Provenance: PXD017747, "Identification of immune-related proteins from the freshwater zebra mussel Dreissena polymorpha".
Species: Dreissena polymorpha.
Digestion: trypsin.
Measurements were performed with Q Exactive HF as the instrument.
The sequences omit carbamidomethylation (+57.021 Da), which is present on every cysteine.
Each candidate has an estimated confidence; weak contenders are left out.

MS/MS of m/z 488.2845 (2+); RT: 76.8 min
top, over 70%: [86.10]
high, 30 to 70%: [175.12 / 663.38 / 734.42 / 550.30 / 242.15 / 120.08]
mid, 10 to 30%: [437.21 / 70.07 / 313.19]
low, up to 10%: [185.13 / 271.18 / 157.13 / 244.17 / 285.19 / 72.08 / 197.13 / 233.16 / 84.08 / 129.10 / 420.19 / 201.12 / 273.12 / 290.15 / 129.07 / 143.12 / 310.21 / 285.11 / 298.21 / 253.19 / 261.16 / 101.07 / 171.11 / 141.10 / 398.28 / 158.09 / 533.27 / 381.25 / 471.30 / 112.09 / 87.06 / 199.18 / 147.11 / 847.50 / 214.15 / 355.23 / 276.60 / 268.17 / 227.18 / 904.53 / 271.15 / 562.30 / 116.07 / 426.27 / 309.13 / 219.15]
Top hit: AGLALLFDR 99%
Modified residues: none
Molecular formula: C45H74N12O12
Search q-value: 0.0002
Measured neutral mass: 974.554 Da
Stretches of unproven order: none
Peak identities: 86.10 (immonium L/I), 101.07 (a2), 112.09 (immonium R-NH3), 120.08 (immonium F), 129.07 (b2), 143.12 (GL-CO internal), 157.13 (LA-CO internal), 158.09 (y1-NH3), 171.11 (GL internal), 175.12 (y1), 185.13 (LA internal), 199.18 (LL-CO internal), 214.15 (a3), 227.18 (LL internal), 233.16 (LF-CO internal), 242.15 (b3), 261.16 (LF internal), 273.12 (y2-NH3), 285.19 (a4), 290.15 (y2), 298.21 (LAL internal), 313.19 (b4), 355.23 (GLAL internal), 398.28 (a5), 420.19 (y3-NH3), 426.27 (b5), 437.21 (y3), 533.27 (y4-NH3), 550.30 (y4), 663.38 (y5), 734.42 (y6), 847.50 (y7), 904.53 (y8)